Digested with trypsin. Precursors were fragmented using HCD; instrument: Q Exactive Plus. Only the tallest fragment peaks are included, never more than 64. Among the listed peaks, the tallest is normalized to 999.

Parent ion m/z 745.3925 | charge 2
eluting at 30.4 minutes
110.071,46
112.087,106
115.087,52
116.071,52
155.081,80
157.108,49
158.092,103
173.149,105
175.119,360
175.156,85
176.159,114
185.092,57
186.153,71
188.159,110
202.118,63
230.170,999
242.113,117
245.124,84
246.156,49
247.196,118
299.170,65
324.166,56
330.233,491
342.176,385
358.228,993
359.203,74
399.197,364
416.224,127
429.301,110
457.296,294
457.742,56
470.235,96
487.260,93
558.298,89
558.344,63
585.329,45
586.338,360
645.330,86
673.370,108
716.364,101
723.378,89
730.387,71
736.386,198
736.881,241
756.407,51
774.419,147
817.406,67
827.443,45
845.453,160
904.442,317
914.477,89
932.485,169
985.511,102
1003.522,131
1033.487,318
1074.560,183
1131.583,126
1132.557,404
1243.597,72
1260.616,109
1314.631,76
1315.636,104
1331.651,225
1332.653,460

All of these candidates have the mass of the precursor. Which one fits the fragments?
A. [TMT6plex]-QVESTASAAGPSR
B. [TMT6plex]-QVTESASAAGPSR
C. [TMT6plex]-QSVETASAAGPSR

A, i.e. [TMT6plex]-QVESTASAAGPSR.

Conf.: 99%
Peak labels: 230.17 = intact tag; 358.23 = b1; 330.23 = a1; 1132.56 = y12; 342.18 = y3-NH3; 399.20 = y4-NH3; 175.12 = y1; 586.34 = b3; 1033.49 = y11; 904.44 = y10; 457.30 = b2; 736.88 = parent-NH3++; 736.39 = parent-H2O++; 1074.56 = b9; 932.49 = b7; 845.45 = b6; 774.42 = b5; 1003.52 = b8; 416.22 = y4; 1131.58 = b10; 242.11 = internal-GPS; 429.30 = a2; 673.37 = b4; 112.09 = immonium R-NH3; 158.09 = y1-NH3; 985.51 = b8-H2O; 716.36 = y8; 470.24 = y5-NH3; 487.26 = y5; 914.48 = b7-H2O; 558.30 = y6; 645.33 = y7; 245.12 = y2-NH3; 155.08 = internal-GP; 359.20 = y3; 558.34 = a3; 185.09 = internal-PS; 756.41 = b5-H2O; 157.11 = y1-H2O; 827.44 = b6-H2O